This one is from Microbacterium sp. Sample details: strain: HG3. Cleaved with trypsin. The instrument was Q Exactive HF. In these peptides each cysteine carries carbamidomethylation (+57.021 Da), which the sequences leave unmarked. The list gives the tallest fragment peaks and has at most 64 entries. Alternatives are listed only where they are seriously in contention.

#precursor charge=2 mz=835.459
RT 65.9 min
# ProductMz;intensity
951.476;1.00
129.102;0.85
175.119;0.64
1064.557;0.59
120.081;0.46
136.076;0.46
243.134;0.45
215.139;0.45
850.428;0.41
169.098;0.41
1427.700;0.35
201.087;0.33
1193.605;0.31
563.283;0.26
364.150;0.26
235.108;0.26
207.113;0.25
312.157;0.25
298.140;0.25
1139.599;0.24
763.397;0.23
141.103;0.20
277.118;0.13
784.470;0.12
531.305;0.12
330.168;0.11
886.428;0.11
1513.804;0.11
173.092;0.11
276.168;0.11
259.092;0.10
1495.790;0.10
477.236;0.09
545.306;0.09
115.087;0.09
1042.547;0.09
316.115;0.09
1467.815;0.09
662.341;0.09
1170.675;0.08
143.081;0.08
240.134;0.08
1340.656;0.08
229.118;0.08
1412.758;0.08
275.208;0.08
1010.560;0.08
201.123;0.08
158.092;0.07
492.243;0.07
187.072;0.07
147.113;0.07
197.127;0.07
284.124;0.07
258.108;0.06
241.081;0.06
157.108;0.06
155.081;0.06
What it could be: {"RTGLSIGVPEEVAWR": 0.90}
Mods: none; Elemental formula: C74H120N22O22; Calculated monoisotopic mass: 1668.8948 Da; Matched intensity: 13%; Cleavages seen: 6 of 14
Marked peaks: y1 (175.12) | b11 (1139.60) | b8 (784.47) | y4 (531.31) | y14 (1513.80) | b14 (1495.79) | y13 (1412.76) | b10 (1010.56) | y1-NH3 (158.09) | y1-H2O (157.11)
Likely also present: LESFEITSTVASETR, charge 2, m/z 835.41; its peaks: b2 (243.13) | y2 (276.17) | b3 (330.17) | b4 (477.24) | y4 (492.24) | y5 (563.28) | y7 (763.40) | y8 (850.43) | y9 (951.48) | y10 (1064.56) | y11 (1193.61) | y13 (1427.70)